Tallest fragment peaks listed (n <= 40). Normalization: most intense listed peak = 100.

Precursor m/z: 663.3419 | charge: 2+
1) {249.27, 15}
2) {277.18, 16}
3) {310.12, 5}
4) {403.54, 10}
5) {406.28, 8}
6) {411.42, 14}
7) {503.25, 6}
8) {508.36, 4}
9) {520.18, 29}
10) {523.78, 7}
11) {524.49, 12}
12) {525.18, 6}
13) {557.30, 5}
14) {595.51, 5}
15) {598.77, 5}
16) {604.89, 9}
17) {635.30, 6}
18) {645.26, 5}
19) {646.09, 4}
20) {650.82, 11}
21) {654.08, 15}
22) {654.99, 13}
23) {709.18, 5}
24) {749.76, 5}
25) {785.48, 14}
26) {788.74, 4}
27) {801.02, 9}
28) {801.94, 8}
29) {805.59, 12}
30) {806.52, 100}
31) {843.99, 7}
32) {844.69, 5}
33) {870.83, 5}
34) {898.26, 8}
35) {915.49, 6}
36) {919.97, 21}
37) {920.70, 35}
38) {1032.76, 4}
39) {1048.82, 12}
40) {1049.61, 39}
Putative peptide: YLENPNALTER(+6) (prob. 0.99)
Modified residues: a heavy SILAC label on R11; Chemical formula: C51[13C]6H90N16O20; Bonds covered: 7 of 10; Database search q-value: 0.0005; Source protein: KN motif and ankyrin repeat domain-containing protein 2 (Kank2, Q8BX02); Protein positions: 596-606; Observed mass: 1324.669 Da; Stretches of unproven order: Y1-L2, P5-N6, E10-R11
Fragment annotation:
  249.27 a2
  277.18 b2
  310.12 y2
  406.28 b3
  411.42 y3
  503.25 b4-NH3
  520.18 b4
  524.49 y4
  595.51 y5
  785.48 b7-NH3
  806.52 y7
  915.49 b8
  920.70 y8
  1049.61 y9

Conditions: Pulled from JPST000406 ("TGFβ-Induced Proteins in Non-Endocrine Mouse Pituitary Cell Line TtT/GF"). The sample analysed here came from Mus musculus. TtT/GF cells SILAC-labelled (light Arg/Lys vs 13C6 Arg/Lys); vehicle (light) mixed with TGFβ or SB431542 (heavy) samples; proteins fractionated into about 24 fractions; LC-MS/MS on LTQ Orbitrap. The sample was digested using trypsin. Measurements were performed with LTQ Orbitrap as the instrument. The fragment scans are low resolution (about ±0.5 m/z).